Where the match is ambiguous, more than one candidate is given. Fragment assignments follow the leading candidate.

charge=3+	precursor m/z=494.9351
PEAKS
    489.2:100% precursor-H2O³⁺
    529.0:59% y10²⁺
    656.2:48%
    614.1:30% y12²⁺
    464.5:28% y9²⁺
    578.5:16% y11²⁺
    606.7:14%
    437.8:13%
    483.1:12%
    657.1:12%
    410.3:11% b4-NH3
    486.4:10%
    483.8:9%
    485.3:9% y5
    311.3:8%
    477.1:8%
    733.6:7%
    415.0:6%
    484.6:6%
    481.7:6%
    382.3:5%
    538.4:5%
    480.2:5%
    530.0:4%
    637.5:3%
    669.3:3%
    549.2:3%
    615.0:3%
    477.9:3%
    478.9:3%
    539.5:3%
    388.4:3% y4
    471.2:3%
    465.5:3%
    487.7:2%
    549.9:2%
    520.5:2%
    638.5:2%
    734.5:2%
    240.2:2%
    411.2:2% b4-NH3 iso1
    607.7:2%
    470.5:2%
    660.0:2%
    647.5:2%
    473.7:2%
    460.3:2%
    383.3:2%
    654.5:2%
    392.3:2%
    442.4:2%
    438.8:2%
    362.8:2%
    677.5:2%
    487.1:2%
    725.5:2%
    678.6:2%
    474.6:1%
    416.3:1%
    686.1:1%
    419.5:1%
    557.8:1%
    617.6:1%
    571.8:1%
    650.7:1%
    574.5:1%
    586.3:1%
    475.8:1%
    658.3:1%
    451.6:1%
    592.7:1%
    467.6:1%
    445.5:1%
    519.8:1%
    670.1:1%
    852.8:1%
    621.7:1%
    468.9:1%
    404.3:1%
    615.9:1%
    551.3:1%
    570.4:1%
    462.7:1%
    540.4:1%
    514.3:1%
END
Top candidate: QQAVEVSQKPGPSK
Confidence in the match: firm
Calculated mass: 1481.7838 Da
Precursor mass error: -0.2 ppm
Explained intensity: 47%
Cleavages seen: 6 of 13
Measured neutral mass: 1481.783 Da

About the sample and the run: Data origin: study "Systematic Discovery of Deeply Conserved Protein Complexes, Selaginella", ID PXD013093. Sample organism: Selaginella moellendorffii. The sample: run type: fraction series; material: green tissue; extract: native protein extract, size exclusion chromatography; fraction: SEC fraction 04. Proteolytic enzyme: trypsin. Spectra were acquired on Orbitrap Fusion Lumos. MS2 resolution: low (0.5 m/z tolerance).